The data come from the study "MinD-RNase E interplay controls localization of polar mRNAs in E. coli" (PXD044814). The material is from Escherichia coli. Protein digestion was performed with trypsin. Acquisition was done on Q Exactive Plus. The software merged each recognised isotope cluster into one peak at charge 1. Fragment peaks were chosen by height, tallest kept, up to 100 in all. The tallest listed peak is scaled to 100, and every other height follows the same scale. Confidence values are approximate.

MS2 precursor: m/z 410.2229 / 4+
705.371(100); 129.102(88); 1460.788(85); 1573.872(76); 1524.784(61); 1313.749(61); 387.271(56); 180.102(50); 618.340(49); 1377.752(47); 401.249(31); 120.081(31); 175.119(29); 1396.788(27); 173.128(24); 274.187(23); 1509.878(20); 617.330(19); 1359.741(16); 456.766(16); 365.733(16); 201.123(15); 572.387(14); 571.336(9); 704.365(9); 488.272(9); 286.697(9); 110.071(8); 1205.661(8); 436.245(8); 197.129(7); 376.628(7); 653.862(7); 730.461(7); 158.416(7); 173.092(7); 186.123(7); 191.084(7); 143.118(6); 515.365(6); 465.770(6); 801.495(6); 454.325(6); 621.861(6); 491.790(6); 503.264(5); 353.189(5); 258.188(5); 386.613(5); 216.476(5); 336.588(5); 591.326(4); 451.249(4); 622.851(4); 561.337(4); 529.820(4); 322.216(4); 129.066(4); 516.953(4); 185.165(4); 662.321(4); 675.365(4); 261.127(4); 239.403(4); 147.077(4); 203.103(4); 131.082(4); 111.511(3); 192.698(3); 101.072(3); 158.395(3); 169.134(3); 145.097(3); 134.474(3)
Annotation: 175.119 y1 +R, 274.187 y2 +V, 387.271 y3 +L, 515.365 y4 +K, 258.188 y4(2+), 572.387 y5 +G, 286.697 y5(2+), 322.216 y6(2+) +A, 730.461 y7 +S, 365.733 y7(2+), 801.495 y8 +A, 401.249 y8(2+), 465.770 y9(2+) +E, 529.820 y10(2+) +K, 1205.661 y11 +M(ox), 653.862 y12(2+) +T, 436.245 y12(3+), 1377.752 y13 +A, 1524.784 y14 +M(ox), 261.127 b2 +LM(ox), 456.766 y9-H2O(2+), 621.861 y12-CH4SO(2+), 1313.749 y13-CH4SO, 1359.741 y13-H2O, 1460.788 y14-CH4SO, 197.129 b2-CH4SO
First choice: LM(ox)ATM(ox)KEASAGKLVR (prob. 0.99)
Elemental formula: C68H124N20O22S2; Protein: Large ribosomal subunit protein uL10 (rplJ, P0A7J5); Location: 139-153; Measured neutral mass: 1636.862 Da; Stretches of unproven order: none